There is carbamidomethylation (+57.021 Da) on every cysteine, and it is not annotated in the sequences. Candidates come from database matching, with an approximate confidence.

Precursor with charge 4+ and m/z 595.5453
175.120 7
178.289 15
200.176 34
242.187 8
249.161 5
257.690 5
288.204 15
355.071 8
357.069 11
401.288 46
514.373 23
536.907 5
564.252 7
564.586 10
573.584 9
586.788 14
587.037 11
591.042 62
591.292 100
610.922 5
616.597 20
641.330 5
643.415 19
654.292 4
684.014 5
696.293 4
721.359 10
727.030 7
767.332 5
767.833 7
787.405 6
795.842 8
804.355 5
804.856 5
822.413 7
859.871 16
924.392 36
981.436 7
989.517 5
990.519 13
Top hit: EAEQDHVYYHHAAGQEIILR
Confidence: 90%
Mods: none
Molecular formula: C105H155N31O33
Mass error: +4.9 ppm
Matched intensity: 64%
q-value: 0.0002
Organism: Escherichia coli
Neutral mass: 2378.152 Da
Stretches of unproven order: E1-A2, D5-Q15
Peak identities: y1 175.120, y4²⁺ 257.690, y2 288.204, y3 401.288, y4 514.373, parent-H2O⁴⁺ 591.042, parent-NH3⁴⁺ 591.292, y16³⁺ 641.330, y5 643.415, y17³⁺ 684.014, b11-H2O²⁺ 696.293, y18³⁺ 727.030, b13-H2O²⁺ 767.332, b13-H2O²⁺ M+1 767.833, b14-H2O²⁺ 795.842, b15-H2O²⁺ 859.871, b16-H2O²⁺ 924.392, b17-NH3²⁺ 981.436

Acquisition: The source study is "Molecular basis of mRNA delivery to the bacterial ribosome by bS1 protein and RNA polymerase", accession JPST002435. The sample is from Escherichia coli. Conditions of this sample: fraction: peptide SEC fraction 9. The proteins underwent trypsin digestion. Spectra were recorded on Orbitrap Fusion Lumos using HCD fragmentation.